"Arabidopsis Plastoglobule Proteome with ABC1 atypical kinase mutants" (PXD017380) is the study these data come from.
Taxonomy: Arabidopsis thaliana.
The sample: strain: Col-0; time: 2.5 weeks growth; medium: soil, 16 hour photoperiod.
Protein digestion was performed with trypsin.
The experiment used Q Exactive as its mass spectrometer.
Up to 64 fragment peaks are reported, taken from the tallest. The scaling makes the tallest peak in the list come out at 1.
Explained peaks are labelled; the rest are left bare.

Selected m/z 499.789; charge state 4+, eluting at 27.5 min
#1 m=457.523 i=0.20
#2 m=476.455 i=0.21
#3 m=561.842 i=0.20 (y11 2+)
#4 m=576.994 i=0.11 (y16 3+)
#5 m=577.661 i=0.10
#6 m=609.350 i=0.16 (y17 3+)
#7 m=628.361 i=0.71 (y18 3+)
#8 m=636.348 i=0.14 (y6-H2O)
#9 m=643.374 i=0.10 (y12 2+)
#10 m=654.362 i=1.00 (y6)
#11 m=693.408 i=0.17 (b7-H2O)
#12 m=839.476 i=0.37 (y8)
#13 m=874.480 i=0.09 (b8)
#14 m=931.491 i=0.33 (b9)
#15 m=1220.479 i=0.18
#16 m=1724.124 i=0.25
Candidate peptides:
  IGPDTKVYGIIGKPVSHSK: 90%
Modifications: none; Share of listed intensity explained: 78%; Measured neutral mass: 1995.127 Da